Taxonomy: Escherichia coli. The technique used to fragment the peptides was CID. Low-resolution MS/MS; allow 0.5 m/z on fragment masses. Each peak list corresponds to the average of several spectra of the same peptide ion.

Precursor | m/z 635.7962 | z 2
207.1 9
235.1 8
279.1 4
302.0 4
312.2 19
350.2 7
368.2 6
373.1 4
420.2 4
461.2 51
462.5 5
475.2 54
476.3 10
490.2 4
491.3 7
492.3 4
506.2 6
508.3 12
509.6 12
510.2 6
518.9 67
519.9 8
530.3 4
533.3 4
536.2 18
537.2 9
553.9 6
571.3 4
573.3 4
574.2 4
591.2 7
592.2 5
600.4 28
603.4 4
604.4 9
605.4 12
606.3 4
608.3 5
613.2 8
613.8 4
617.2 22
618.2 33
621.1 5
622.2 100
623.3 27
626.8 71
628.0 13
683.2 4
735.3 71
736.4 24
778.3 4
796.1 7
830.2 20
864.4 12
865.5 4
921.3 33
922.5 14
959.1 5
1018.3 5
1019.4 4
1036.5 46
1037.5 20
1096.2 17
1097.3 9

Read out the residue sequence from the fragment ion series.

The neutral mass is 1269.578 Da for the 2+ precursor at m/z 635.7962.

y series, read from the C-terminus, starting from water plus a proton (19.018):
y2 312.2: +293.2 = perhaps H + R (order unknown)
y3 475.2: +163.0 = Y
y4 622.2: +147.0 = F
y5 735.3: +113.1 = L/I
y6 864.4: +129.1 = E
y7 921.3: +56.9 = G
y8 1036.5: +115.2 = D
Gap from the last y ion to MH+: 234.1 = an open gap

b ladder, read from the N-terminal end, beginning with a proton (1.007):
b 235.1: +234.1 = an open gap
b 350.2: +115.1 = D
b 536.2: +186.0 = perhaps W, or A + D, or E + G, or S + V (order unknown)
b 1096.2: +560.0 = an open gap
Last b ion to MH+ minus water: 156.4 = R

From b 1096.2, y 312.2 and the neutral mass: 136.8 = H

Result: <gap 234.1>DGELFYHR, incomplete where a mass is shown. Read L as L or I.

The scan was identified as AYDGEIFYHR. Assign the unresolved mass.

234.1: AY, 234.100 by calculation
Peptide mass: 1269.578 Da (calculated).

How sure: 99%
Peak assignments:
ion	m/z
y2	312.2
y3	475.2
y4	622.2
y5	735.3
y5^2+	368.2
y6	864.4
y7	921.3
y7^2+	461.2
y8	1036.5
y8^2+	518.9
y9^2+	600.4
b2	235.1
b3	350.2
b5	536.2
b9	1096.2
y4-18	604.4
y8-18	1018.3
b7-18	778.3
a2	207.1
p-18^2+	626.8
y3 iso1	476.3
y4 iso1	623.3
y5 iso1	736.4
y6 iso1	865.5
y8 iso1	1037.5
b9 iso1	1097.3